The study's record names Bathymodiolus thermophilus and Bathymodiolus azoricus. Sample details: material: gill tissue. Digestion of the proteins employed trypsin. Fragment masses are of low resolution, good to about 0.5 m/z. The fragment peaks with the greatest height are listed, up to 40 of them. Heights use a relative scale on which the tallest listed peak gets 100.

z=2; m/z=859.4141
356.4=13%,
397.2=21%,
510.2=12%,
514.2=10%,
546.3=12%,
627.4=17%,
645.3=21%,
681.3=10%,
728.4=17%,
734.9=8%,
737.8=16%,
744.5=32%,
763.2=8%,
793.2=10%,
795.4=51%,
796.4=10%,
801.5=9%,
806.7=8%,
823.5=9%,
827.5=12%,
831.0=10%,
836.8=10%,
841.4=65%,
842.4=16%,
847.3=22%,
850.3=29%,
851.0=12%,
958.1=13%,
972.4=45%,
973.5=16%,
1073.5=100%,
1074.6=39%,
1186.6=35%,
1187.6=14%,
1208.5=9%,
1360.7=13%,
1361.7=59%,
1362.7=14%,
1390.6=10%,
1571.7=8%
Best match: VSDTEITLDSM(ox)LSYK 99%
Modified residues: oxidation on M11
Neutral mass: 1716.814 Da
Assignments: y9 (1073.5); b8-H2O (841.4); y8 (972.4); y9+i (1074.6); y10 (1186.6); y6 (744.5); precursor-H2O^2 (850.3); y3 (397.2); b6 (645.3); b6-H2O (627.4); b8-H2O+i (842.4); y8+i (973.5); y10+i (1187.6); y4 (510.2); b13-H2O (1390.6); b5-H2O (514.2); b11 (1208.5); b14 (1571.7)